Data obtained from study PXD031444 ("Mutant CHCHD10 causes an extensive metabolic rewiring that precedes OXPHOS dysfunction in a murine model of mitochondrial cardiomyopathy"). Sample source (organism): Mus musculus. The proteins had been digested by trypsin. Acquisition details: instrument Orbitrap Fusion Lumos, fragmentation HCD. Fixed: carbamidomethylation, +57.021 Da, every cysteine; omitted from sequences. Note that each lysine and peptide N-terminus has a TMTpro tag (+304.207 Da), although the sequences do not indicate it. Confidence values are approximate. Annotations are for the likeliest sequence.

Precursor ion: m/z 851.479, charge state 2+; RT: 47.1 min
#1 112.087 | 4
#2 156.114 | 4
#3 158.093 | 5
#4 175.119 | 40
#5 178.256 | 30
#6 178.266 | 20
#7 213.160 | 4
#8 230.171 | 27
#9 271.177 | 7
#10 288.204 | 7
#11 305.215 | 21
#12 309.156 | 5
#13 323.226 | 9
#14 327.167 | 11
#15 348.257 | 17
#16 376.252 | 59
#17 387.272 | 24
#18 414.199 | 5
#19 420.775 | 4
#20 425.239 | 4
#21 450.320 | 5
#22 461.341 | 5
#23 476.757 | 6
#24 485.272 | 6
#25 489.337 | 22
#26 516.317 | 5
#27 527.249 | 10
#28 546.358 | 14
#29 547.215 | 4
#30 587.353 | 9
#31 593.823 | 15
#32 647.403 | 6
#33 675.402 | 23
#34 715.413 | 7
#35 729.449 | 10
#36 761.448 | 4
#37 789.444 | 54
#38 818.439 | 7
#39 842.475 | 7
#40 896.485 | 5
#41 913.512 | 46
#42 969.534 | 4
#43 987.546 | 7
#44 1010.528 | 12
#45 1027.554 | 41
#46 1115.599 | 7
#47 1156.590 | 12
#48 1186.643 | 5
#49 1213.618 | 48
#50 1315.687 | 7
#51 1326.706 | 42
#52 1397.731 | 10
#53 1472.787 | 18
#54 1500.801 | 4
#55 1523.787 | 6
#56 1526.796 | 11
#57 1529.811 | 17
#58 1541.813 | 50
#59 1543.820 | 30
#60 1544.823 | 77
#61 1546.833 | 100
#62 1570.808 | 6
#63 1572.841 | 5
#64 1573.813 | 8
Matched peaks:
| m/z | ion |
|---|---|
| 112.087 | immonium R-NH3 |
| 158.093 | y1-NH3 |
| 175.119 | y1 |
| 213.160 | internal VL |
| 271.177 | y2-NH3 |
| 288.204 | y2 |
| 305.215 | whole tag |
| 309.156 | internal PTQ-H2O |
| 327.167 | internal PTQ |
| 348.257 | a1 |
| 376.252 | b1 |
| 387.272 | y3 |
| 414.199 | internal LGQ[Deamidated]N |
| 461.341 | a2 |
| 489.337 | b2 |
| 516.317 | y4 |
| 527.249 | internal PTQAE |
| 546.358 | b3 |
| 587.353 | y5 |
| 647.403 | a4 |
| 675.402 | b4 |
| 715.413 | y6 |
| 761.448 | a5 |
| 789.444 | b5 |
| 842.475 | prec-H2O^2 |
| 896.485 | y8-NH3 |
| 913.512 | y8 |
| 969.534 | b7-H2O |
| 987.546 | b7 |
| 1010.528 | y9-NH3 |
| 1027.554 | y9 |
| 1115.599 | b8 |
| 1156.590 | y10 |
| 1186.643 | b9 |
| 1213.618 | y11 |
| 1315.687 | b10 |
| 1326.706 | y12 |
| 1397.731 | b11-NH3 |
What it could be:
- ALGQ[Deamidated]NPTQAEVLR - 0.99
Modifications: deamidation on Q4
Molecular formula: C67[13C]7H125N19[15N]2O24
Bonds covered: 11 of 12
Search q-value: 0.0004
Species: Mus musculus
Observed mass: 1700.943 Da